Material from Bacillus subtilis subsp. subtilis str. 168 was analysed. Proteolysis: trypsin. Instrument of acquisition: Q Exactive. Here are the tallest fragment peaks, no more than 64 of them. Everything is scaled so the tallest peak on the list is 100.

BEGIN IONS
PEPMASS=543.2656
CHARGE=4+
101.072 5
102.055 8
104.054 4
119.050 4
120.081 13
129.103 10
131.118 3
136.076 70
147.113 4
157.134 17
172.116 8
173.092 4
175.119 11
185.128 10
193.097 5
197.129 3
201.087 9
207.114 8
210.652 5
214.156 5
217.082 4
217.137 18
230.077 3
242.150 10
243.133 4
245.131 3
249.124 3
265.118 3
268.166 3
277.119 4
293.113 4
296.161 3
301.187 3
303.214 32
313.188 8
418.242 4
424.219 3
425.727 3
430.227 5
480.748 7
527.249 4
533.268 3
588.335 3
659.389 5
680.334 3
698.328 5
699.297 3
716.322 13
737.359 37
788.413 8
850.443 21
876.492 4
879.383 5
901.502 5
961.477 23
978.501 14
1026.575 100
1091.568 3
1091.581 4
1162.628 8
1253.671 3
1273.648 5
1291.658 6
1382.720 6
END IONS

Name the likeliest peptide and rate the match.
KTAENDGYEAIQLGFDDKR
Probability: 99%

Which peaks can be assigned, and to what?
101.072	Imm-Q
102.055	Imm-E
120.081	Imm-F
136.076	Imm-Y
157.134	int AI-CO
173.092	int TA
175.119	y1
185.128	int AI
201.087	int AE
214.156	int IQ-CO
230.077	int ND
242.150	int IQ
265.118	int YE-CO
293.113	int YE
301.187	b3
303.214	y2
313.188	int AIQ
418.242	y3
425.727	y7²⁺
430.227	b4
480.748	y8-H2O²⁺
527.249	b5-NH3
533.268	y4
680.334	y5
699.297	b7-NH3
716.322	b7
737.359	y6
850.443	y7
879.383	b8
961.477	y8-NH3
978.501	y8
1091.581	y9
1162.628	y10
1273.648	y11-H2O
1291.658	y11

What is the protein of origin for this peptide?
Large ribosomal subunit protein uL3 (rplC, P42920), residues 39 to 57.

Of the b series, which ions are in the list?
b3, b4, b7 and b8.

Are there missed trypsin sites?
Cleavage did not occur after K1 and K18; the total is 2.